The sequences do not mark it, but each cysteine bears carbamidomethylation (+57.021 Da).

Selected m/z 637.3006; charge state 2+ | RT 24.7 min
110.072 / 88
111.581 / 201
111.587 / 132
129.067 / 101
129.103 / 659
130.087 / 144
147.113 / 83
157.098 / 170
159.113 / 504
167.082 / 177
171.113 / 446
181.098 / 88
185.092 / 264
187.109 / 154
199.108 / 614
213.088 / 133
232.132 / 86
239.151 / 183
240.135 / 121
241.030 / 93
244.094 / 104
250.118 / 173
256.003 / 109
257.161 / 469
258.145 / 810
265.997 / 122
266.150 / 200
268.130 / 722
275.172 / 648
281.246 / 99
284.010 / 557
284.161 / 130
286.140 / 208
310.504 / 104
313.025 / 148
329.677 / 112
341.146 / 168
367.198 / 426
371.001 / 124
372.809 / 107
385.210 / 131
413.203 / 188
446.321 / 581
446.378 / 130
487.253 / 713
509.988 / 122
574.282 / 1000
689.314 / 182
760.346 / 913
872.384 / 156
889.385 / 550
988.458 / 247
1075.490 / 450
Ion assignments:
m/z 147.113: y1 +K
m/z 275.172: y2 +Q
m/z 487.253: y4 +PD
m/z 574.282: y5 +S
m/z 689.314: y6 +D
m/z 760.346: y7 +A
m/z 889.385: y8 +E
m/z 988.458: y9 +V
m/z 1075.490: y10 +S
m/z 199.108: b2 +TP
m/z 286.140: b3 +S
m/z 385.210: b4 +V
m/z 129.103: y1-H2O
m/z 130.087: y1-NH3
m/z 257.161: y2-H2O
m/z 181.098: b2-H2O
m/z 268.130: b3-H2O
m/z 367.198: b4-H2O
m/z 171.113: a2
m/z 258.145: a3
m/z 157.098: int. PS-CO
m/z 159.113: int. SV-CO
m/z 167.082: int. PS-H2O
m/z 185.092: int. PS
m/z 187.109: int. SV
m/z 213.088: int. PD
m/z 244.094: int. DQ
m/z 266.150: int. PSV-H2O
m/z 284.161: int. PSV
m/z 341.146: int. PDQ
m/z 413.203: int. PSVE
Ranked matches:
1. TPSVEADSPDQK (secure, 99%)
Elemental formula: C52H84N14O23 | Theoretical neutral mass: 1272.5834 Da | Error: +2.6 ppm | Share of listed intensity explained: 76% | Cleavages seen: 9 of 11 | Source protein: GRAM domain-containing protein 2B (GRAMD2B, Q96HH9) | Position in protein: 51-62 | Protein's organism: Homo sapiens | Order not shown by the fragments: T1-P2, P9-D10

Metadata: Sample: Homo sapiens. Fragmentation type: HCD.